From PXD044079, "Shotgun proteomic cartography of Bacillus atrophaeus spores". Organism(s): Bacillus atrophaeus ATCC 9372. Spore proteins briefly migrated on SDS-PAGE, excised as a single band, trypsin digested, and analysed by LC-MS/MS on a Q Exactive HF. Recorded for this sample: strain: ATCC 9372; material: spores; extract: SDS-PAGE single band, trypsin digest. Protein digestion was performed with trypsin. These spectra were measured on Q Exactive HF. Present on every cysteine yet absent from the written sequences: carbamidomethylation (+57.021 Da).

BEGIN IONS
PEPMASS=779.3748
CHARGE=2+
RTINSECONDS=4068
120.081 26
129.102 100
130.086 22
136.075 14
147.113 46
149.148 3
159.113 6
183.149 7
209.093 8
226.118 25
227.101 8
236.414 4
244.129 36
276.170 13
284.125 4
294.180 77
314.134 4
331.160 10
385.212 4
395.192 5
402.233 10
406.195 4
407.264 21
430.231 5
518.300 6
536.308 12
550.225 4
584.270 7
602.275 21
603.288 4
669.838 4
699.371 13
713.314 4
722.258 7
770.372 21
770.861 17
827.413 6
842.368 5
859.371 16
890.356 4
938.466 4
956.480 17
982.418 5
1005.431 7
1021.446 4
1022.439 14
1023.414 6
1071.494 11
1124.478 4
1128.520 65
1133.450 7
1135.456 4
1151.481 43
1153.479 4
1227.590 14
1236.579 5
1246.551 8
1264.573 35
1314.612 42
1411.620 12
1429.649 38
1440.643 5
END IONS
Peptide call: KDSVGDEQYEIFK - 0.99
Molecular formula: C69H104N16O25; Calculated monoisotopic mass: 1556.7359 Da; Bond coverage: 11 of 12; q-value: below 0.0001; Taxon: Bacillus atrophaeus; Precursor neutral mass: 1556.735 Da
Identified fragments: y1-H2O at 129.102; y2 at 294.180; y9 at 1128.520; y1 at 147.113; b10 at 1151.481; y11 at 1314.612; y12 at 1429.649; b2 at 244.129; b11 at 1264.573; imm(F) at 120.081; b2-H2O at 226.118; y1-NH3 at 130.086; b6 at 602.275; y3 at 407.264; precursor-H2O(2+) at 770.372; precursor-NH3(2+) at 770.861; y7 at 956.480; b8 at 859.371; y10 at 1227.590; b9 at 1022.439; imm(Y) at 136.075; y2-H2O at 276.170; y5 at 699.371; y4 at 536.308; b12 at 1411.620; y8 at 1071.494; b3 at 331.160; a4 at 402.233; b11-H2O at 1246.551; b2-NH3 at 227.101; b6-H2O at 584.270; y4-H2O at 518.300; b4 at 430.231; a11 at 1236.579; y7-H2O at 938.466; b3-NH3 at 314.134; int. YEI at 406.195; b7-H2O at 713.314